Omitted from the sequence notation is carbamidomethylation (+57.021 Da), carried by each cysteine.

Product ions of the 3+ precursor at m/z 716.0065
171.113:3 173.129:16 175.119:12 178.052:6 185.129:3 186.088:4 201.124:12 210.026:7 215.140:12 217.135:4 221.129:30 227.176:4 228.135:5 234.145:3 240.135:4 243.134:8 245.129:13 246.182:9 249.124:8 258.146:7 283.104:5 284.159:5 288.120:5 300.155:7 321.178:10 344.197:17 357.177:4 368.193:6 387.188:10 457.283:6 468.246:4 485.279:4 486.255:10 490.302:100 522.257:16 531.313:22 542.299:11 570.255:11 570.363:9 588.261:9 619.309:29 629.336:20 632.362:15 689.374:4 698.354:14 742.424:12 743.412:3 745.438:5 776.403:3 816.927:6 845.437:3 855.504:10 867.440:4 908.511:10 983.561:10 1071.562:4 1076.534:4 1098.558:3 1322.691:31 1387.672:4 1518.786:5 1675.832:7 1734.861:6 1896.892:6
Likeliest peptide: TFEEM(ox)EKYYYITPISSK as its M+1 isotope [high]
Modified residues: oxidation on M5; Taxon: Saccharomyces cerevisiae; Neutral mass: 2144.998 Da (M+1 peak)
Assigned peaks: 234.15 -> y2+, 321.18 -> y3+, 531.31 -> y5+, 632.36 -> y6+, 745.44 -> y7+, 908.51 -> y8+, 1071.56 -> y9+, 1896.89 -> y15+, 249.12 -> b2+, 221.13 -> a2+

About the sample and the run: The study covers Chlamydomonas reinhardtii and Saccharomyces cerevisiae. Sample conditions: material: cell lysate; medium: full medium with 2% glucose; extract: GFP-Trap co-immunoprecipitation, on-bead tryptic digest. Proteolysis was carried out with trypsin. What were the spectra measured on? Q Exactive HF. Peaks come from MaxQuant's processed lists, in which most multiply charged fragments are given as 1+.